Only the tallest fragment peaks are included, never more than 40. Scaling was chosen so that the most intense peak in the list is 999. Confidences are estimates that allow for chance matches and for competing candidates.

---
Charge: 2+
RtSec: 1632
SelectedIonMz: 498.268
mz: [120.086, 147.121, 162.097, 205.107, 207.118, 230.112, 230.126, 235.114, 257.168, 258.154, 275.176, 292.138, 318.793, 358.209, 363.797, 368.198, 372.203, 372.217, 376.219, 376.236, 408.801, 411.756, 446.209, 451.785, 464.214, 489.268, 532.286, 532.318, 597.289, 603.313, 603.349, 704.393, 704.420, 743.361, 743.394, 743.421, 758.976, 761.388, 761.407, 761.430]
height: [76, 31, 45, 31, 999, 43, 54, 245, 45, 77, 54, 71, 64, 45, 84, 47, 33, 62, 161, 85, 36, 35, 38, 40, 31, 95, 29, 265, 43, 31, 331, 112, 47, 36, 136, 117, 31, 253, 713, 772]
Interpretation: SFGTAGVTQK
P(correct): 99%
Runners-up: none close
Modified residues: none | Share of listed intensity explained: 62% | Backbone bonds with an ion: 6 of 9 | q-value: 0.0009 | Measured neutral mass: 994.521 Da | Order taken from the database: S1-F2, G6-V7, Q9-K10
Explained peaks:
ion	m/z
a(2)	207.118
y(8)	761.407
y(6)	603.349
y(5)	532.318
b(2)	235.114
y(3)	376.219
y(8)-H2O	743.394
y(7)	704.393
precursor-H2O 2+	489.268
y(2)-NH3	258.154
b(3)	292.138
y(2)	275.176
y(3)-H2O	358.209
int(TQ)	230.112
b(5)-H2O	446.209
y(8)-H2O 2+	372.203
b(5)	464.214

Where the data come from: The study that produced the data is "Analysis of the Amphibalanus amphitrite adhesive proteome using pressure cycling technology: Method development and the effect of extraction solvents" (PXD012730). Derived from Amphibalanus amphitrite. Sample details: material: adhesive (gummy glue). Protease used: trypsin. The instrument in this experiment was TripleTOF 5600.